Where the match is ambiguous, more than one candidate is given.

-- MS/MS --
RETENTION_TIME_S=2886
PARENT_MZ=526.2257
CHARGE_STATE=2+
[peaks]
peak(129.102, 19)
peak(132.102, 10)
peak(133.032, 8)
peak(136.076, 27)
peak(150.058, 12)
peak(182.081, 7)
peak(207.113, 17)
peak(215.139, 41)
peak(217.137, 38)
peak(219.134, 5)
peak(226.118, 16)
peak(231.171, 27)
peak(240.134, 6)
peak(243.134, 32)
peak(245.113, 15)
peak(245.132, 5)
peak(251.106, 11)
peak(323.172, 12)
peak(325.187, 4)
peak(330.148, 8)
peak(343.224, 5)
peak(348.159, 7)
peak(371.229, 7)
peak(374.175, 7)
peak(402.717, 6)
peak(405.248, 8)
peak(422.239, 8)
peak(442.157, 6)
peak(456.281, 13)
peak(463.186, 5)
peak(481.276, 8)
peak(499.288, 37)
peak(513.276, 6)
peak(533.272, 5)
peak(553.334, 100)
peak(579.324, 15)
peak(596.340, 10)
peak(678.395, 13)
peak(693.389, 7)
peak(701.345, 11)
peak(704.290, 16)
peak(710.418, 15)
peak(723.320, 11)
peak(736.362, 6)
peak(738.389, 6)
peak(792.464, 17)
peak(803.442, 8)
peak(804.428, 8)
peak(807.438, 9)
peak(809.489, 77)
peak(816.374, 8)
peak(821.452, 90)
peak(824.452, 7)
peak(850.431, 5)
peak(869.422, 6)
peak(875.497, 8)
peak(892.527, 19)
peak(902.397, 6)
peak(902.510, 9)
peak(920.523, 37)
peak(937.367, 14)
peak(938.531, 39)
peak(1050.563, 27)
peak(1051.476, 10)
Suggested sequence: MIESQDPTM
How sure: highly likely
Modified residues: none
Calculated mass: 1050.4362 Da
Precursor error: +0.6 ppm
Protein match: 26S proteasome non-ATPase regulatory subunit 5 (PSMD5, Q16401)
Location: 303-311
Neutral mass: 1050.437 Da
Order not shown by the fragments: M1-I2, S4-Q5
Fragment annotation: 150.058 [y1], 217.137 [a2], 245.132 [b2], 251.106 [y2], 330.148 [y3-H2O], 348.159 [y3], 374.175 [b3], 463.186 [y4], 704.290 [b6], 902.397 [b8]
Likely also present: IEKQPPQVL [z=2] - 132.102 [y1], 231.171 [y2], 243.134 [b2], 371.229 [b3], 456.281 [y4], 499.288 [b4], 553.334 [y5], 596.340 [b5], 693.389 [b6], 809.489 [y7], 821.452 [b7], 920.523 [b8], 938.531 [y8]

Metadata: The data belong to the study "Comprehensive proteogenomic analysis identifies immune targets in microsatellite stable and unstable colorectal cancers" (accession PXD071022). Source species: Homo sapiens. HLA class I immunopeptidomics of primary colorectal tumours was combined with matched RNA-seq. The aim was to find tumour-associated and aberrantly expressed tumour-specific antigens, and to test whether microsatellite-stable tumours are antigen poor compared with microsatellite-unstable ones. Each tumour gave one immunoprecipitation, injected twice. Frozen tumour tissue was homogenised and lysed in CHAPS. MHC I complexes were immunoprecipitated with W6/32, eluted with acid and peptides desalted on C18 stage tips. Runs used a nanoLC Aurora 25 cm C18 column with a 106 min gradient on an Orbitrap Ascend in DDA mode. The peptides under study were measured in the absence of a protease digestion step. Instrument | Orbitrap Ascend.